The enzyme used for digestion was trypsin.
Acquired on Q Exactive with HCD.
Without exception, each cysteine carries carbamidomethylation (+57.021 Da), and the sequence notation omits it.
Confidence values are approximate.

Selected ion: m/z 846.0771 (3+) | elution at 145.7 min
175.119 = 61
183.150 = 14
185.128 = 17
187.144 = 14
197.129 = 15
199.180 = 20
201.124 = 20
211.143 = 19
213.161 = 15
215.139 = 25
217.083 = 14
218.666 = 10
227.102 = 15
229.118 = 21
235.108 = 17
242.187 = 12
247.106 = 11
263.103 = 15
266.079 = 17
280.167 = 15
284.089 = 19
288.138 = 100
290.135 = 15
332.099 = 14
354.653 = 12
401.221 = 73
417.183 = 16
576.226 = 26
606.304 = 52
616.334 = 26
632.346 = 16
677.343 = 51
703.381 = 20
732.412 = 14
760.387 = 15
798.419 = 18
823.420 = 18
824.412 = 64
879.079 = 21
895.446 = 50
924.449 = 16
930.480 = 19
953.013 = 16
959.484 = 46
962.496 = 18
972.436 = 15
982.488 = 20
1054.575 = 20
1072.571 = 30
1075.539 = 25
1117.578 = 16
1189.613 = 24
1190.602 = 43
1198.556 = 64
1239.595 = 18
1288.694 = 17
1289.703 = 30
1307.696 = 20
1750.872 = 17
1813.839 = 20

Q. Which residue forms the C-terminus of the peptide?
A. That is arginine (R).

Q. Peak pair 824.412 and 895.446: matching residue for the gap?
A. Spacing 71.034 -> alanine (A), residue mass 71.037.

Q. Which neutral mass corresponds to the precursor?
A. From (m/z − 1.00728) × 3 we get 2535.209 Da.

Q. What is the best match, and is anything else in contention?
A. CNGLMPIWGPLVSESAFASCLAR
Conf.: near certain
Other contenders: none

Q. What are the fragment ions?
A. 175.119: y1; 332.099: b3; 576.226: b5; 606.304: y5; 677.343: y6; 824.412: y7; 895.446: y8; 972.436: b8; 982.488: y9; 1198.556: y11; 1239.595: b11; 1750.872: y16